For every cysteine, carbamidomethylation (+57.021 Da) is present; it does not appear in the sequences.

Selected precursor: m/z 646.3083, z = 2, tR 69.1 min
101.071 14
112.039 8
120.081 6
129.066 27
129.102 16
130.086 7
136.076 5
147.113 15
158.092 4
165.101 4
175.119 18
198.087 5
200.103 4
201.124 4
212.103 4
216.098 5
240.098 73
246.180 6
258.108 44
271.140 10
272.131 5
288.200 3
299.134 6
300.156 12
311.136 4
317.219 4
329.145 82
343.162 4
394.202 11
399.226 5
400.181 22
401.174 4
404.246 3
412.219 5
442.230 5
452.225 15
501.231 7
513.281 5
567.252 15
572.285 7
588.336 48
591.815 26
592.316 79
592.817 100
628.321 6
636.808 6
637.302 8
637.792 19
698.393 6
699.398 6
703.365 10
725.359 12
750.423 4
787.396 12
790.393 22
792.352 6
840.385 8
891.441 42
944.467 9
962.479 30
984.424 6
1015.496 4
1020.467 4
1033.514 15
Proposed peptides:
1. RDQLPN(+0.98)DNYR - 0.80
2. RDQ(+0.98)LPNDNYR - 0.10
Same sequence; the site is what is uncertain.
Measured neutral mass: 1290.602 Da
Fragment annotation (top candidate): {"Imm-Q": 101.071, "Imm-Y": 136.076, "y1-17": 158.092, "y1": 175.119, "y3": 452.225, "b4": 513.281, "y4": 567.252, "b5-18": 592.316, "prec-18^2": 637.302, "prec-17^2": 637.792, "b6": 725.359, "b7": 840.385, "y8": 1020.467}

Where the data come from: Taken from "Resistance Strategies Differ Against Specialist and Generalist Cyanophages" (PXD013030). Conditions of this sample: organism: Synechococcus; treatment: cyanophage infection. The digest was prepared with trypsin. Instrument: Q Exactive, HCD.